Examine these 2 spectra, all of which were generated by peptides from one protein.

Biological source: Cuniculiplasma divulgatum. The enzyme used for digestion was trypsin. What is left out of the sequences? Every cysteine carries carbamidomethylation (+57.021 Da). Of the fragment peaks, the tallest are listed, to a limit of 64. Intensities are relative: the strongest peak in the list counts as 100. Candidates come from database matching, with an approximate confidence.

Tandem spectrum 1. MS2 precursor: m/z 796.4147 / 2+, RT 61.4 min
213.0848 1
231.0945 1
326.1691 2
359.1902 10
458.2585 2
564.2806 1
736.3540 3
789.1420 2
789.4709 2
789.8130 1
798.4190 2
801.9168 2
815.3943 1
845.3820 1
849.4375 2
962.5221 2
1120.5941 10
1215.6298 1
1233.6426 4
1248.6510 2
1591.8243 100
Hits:
1. ETLQGTLIDYVPDK - near certain, 99%
Identified fragments: b2-H2O (213.0848) | b2 (231.0945) | b3-H2O (326.1691) | y3 (359.1902) | y4 (458.2585) | y6 (736.3540) | y7 (849.4375) | y8 (962.5221) | y10 (1120.5941) | b11-H2O (1215.6298) | b11 (1233.6426) | y11 (1248.6510) | prec (1591.8243)

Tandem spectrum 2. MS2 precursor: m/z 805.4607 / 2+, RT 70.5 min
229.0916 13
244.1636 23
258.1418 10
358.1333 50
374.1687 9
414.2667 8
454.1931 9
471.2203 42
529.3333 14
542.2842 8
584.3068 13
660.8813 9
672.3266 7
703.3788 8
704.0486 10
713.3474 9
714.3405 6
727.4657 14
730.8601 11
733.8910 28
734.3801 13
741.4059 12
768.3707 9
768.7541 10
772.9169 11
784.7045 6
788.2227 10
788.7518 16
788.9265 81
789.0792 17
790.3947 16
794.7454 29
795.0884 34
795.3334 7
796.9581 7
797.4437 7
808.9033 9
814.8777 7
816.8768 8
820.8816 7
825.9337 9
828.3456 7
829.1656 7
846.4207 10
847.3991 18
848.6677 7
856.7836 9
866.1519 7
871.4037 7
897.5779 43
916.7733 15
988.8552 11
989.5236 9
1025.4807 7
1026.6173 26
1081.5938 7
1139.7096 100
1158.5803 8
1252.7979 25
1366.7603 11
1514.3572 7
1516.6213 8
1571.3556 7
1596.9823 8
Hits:
1. NNEIIEGIVVSVVPK - near certain, 99%
Identified fragments: b2 (229.0916) | y2 (244.1636) | b3 (358.1333) | b4-NH3 (454.1931) | b4 (471.2203) | y5 (529.3333) | b5 (584.3068) | b6 (713.3474) | y7 (727.4657) | prec-NH3(2+) (796.9581) | y9 (897.5779) | y10 (1026.6173) | b10 (1081.5938) | y11 (1139.7096) | y12 (1252.7979) | b13 (1366.7603)

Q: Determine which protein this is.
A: DNA-directed RNA polymerase subunit Rpo7 (rpo7, A0A1R4A7W2).

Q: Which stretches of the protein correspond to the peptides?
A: ETLQGTLIDYVPDK (32-45), NNEIIEGIVVSVVPK (92-106).

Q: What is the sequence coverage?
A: Sequence coverage is 13% (29 of 222 residues).